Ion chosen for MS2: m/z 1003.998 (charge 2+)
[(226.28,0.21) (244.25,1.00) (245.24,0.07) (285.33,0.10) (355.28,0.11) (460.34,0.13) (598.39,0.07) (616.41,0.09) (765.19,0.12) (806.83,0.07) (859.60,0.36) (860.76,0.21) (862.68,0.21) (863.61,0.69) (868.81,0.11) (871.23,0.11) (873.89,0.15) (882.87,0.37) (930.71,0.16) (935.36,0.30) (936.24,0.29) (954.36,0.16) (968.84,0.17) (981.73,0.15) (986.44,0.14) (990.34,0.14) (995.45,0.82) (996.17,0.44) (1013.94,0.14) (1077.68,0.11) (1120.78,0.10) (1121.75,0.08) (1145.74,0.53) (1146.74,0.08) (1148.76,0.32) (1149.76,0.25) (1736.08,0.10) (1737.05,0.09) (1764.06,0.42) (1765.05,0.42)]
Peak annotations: 244.25 (y(2)), 460.34 (y(4)), 859.60 (y(8)), 930.71 (y(9)), 1145.74 (y(11)), 765.19 (y(15)++), 285.33 (b(2)), 862.68 (b(8)), 1077.68 (b(10)), 1148.76 (b(11)), 1764.06 (b(17)), 882.87 (b(17)++), 226.28 (y(2)-H2O), 355.28 (y(3)-H2O), 1120.78 (a(11)), 1736.08 (a(17)), 995.45 (prec-H2O++), 860.76 (y(8) 13C), 1146.74 (y(11) 13C), 1149.76 (b(11) 13C), 1765.05 (b(17) 13C)
Suggested sequence: RKPPTANN[Ammonia-loss]SQAPSTNSEPK
Estimated probability: 25%
Other contenders: RKPPTAN[Ammonia-loss]NSQAPSTNSEPK, 5%; RKPPTANNSQ[Ammonia-loss]APSTNSEPK, 5%
These differ only in where the modification sits.
Neutral mass: 2005.981 Da

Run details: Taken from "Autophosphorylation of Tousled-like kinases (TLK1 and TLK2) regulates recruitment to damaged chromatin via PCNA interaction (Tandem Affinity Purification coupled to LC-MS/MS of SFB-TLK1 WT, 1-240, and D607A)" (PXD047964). Species sampled: Homo sapiens. Experimental condition: strain: HEK293T; material: cells; treatment: tandem affinity purification with SFB-TLK1 bait; extract: streptavidin and S-protein affinity purified complexes. Proteins were cut into peptides with trypsin. Recorded on Orbitrap Fusion Lumos. MS2 resolution: low (0.5 m/z tolerance).